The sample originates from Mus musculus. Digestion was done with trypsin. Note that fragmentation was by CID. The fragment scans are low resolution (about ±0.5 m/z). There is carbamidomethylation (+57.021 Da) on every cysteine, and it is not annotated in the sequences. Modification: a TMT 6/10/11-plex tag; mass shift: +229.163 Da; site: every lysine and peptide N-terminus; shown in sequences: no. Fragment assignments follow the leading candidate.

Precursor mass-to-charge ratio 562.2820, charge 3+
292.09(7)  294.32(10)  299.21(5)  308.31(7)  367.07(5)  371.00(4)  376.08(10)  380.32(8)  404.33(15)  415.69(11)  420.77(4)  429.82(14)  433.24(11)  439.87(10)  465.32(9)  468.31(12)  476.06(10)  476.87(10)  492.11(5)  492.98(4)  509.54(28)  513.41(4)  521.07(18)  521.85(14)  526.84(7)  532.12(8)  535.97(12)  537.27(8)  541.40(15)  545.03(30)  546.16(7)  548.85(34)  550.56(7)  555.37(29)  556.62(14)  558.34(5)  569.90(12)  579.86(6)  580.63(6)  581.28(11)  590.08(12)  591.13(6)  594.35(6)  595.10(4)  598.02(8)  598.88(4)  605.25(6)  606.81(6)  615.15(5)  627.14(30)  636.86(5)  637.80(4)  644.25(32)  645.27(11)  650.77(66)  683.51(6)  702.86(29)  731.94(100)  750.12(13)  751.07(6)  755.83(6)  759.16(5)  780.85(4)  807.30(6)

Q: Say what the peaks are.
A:
- y4, 476.06
- y5 +N, 590.08
- y6 +C, 750.12
- y7^2 +Q, 439.87
- y8^2 +Y, 521.07
- b3 +DTV, 545.03
- b4 +V, 644.25
- b5 +Y, 807.30
- b6^2 +Q, 468.31
- b3+i, 546.16
- y5+i, 591.13
- b4+i, 645.27
- y6+i, 751.07

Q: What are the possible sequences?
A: DTVVYQCNPGFR (confidence 99%)

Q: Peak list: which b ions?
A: b3, b4, b5 and b6.

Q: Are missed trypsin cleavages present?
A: No site was missed.

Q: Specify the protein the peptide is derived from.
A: CUB and sushi domain-containing protein 1 (Csmd1, Q923L3), residues 2700 to 2711 (other genes whose proteins hold it: 1).

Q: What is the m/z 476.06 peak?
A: You are looking at y4 at m/z 476.06, which corresponds to the last 4 residues (PGFR), charge 1+.